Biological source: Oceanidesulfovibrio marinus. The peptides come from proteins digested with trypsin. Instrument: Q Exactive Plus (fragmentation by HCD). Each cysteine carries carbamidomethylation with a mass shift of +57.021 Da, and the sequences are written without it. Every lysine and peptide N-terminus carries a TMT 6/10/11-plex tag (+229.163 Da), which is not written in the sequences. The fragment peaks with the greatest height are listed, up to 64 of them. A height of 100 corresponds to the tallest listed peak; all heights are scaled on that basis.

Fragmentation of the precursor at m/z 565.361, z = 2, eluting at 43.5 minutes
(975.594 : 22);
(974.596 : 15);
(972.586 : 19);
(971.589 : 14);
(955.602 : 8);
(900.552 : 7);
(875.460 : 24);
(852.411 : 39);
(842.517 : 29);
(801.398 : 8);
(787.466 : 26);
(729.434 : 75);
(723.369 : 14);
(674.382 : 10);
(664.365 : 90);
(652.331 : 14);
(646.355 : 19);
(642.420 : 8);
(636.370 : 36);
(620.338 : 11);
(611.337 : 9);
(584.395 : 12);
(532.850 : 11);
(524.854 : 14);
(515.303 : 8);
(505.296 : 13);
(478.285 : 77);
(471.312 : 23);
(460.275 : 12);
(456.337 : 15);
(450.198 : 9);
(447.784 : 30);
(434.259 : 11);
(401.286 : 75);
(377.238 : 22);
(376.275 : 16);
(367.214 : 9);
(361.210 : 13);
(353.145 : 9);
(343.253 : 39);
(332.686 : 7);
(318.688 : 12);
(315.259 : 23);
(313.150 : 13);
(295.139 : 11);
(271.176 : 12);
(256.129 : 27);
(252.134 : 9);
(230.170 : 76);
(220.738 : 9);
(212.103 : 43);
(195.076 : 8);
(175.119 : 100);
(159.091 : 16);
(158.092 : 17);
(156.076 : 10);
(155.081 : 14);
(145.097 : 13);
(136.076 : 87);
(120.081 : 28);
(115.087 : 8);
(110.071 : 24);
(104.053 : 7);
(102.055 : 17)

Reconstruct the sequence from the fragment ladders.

Given a precursor m/z of 565.361 and a charge of 2+, the neutral mass equals 1128.707 Da.

In the y series, reading runs from the C-terminus and begins at water plus a proton (19.018):
y1 175.119: +156.101 = R
y3 401.286: +226.167 = a gap consistent with L/I + L/I
y? 674.382: +273.096 = a gap, perhaps C(+57.02) + L/I, or S + W
y? 787.466: +113.084 = L/I
How far from the last y ion to MH+? 342.25 = L/I with the terminal +229.16

The b ions, taken from the N-terminus, build up from a proton (1.007):
b1 343.253: +342.246 = L/I with the terminal +229.16
b2 456.337: +113.084 = L/I
b? 729.434: +273.097 = a gap, perhaps C(+57.02) + L/I, or S + W
b? 842.517: +113.083 = L/I
b? 955.602: +113.085 = L/I
From the last b ion to the whole peptide (MH+, less water): 156.10 = R

The steps fix LL[273.097 Da]LLR, where a mass stands for residues that they leave open. L stands for leucine or isoleucine, which have the same mass.

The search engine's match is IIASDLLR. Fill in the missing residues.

The gap of 273.097 is ASD, calculated 273.096.
The whole peptide comes to 1128.707 Da, against 1128.707 measured.

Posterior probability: 0.95
What each peak is:
mz,ion
175.119,y1
230.170,cleaved tag
401.286,y3
729.434,b5
343.253,b1
842.517,b6
787.466,y7
315.259,a1
158.092,y1-NH3
456.337,b2
271.176,y2-NH3
674.382,y6
955.602,b7